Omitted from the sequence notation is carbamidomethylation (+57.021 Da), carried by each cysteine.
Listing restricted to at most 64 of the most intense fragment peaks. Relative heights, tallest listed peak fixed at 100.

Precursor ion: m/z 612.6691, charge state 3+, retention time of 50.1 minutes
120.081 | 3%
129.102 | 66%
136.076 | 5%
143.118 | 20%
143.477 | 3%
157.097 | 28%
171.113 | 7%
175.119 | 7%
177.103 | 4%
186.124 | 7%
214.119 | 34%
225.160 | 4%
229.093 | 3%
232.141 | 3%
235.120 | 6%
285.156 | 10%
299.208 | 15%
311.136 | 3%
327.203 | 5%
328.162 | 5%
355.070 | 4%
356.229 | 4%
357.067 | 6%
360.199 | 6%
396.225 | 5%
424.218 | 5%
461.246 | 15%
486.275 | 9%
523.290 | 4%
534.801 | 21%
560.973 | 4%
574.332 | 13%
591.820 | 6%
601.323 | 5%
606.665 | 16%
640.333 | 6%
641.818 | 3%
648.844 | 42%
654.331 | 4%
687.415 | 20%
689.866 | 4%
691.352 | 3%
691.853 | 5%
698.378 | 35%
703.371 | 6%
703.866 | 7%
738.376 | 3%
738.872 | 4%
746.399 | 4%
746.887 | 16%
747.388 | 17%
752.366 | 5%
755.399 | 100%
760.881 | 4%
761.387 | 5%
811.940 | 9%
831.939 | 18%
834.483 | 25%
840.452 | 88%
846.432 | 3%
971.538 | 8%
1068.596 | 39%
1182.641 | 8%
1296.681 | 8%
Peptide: unidentified

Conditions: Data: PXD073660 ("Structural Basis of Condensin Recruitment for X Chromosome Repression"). Sample: Caenorhabditis elegans. Recorded for this sample: treatment: BS3 cross-linking; dose: 0.5 mM BS3; extract: in-gel trypsin digest of cross-linked bands. Digestion: trypsin. What were the spectra measured on? Orbitrap Ascend.